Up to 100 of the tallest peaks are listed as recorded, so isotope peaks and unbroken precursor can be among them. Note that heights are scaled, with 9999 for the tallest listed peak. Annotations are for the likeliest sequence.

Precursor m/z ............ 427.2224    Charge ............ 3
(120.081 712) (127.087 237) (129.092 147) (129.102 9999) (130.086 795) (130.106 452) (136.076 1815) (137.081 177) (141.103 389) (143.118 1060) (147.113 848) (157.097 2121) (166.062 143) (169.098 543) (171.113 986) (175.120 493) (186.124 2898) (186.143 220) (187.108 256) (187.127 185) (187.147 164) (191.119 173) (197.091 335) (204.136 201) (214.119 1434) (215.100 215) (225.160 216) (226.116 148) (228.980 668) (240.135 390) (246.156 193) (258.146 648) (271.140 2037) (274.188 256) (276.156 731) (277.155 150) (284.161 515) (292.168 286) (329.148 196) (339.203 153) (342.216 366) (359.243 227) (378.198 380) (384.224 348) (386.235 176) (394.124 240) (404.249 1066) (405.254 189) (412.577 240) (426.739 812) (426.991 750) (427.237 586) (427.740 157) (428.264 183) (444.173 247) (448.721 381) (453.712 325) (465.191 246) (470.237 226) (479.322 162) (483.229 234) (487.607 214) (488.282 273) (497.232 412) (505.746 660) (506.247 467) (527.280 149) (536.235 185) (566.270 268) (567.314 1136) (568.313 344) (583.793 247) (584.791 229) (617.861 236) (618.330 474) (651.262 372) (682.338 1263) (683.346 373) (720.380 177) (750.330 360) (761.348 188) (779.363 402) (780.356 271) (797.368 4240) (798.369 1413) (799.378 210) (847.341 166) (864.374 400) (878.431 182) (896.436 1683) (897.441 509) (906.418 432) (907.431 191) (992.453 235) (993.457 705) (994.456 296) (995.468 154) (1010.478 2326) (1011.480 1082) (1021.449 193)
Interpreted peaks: 147.113 is y1; 276.156 is y2; 404.249 is y3; 567.314 is y4; 284.161 is y4 2+; 682.338 is y5; 797.368 is y6; 896.436 is y7; 448.721 is y7 2+; 1010.478 is y8; 505.746 is y8 2+; 583.793 is y10 2+; 171.113 is b2; 384.224 is b4; 129.102 is y1-H2O; 130.086 is y1-NH3; 258.146 is y2-H2O; 386.235 is y3-H2O; 779.363 is y6-H2O; 878.431 is y7-H2O; 993.457 is y8-NH3; 497.232 is y8-NH3 2+; 143.118 is a2; 157.097 is int GV; 186.124 is int VN-CO; 187.108 is int VD-CO; 214.119 is int VN; 215.100 is int VD; 271.140 is int GVN; 292.168 is int YK; 329.148 is int NVD; 394.124 is int DDY; 444.173 is int NVDD; 536.235 is int DYKE; 136.076 is imm Y; 130.106 is y1-H2O 13C; 137.081 is imm Y 13C; 187.127 is int VN-CO 13C; 405.254 is y3 13C; 506.247 is y8 2+ 13C; 568.313 is y4 13C; 683.346 is y5 13C; 798.369 is y6 13C; 799.378 is y6 13C2; 897.441 is y7 13C; 994.456 is y8-NH3 13C; 995.468 is y8-NH3 13C2; 1011.480 is y8 13C
Putative peptide: IGVNVDDYKEK
Estimated probability: 99%
Modified residues: none; Monoisotopic mass: 1278.6456 Da; Precursor mass error: -0.2 ppm; Matched intensity: 76%; Cleavages seen: 10 of 10; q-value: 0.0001; Observed mass: 1278.645 Da

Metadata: Sample details: organism: Metallosphaera javensis; material: whole cells; treatment: none (host monoculture). Peptides were produced with trypsin as the protease. The measurements used Orbitrap Exploris 480 as the mass spectrometer and HCD for fragmentation.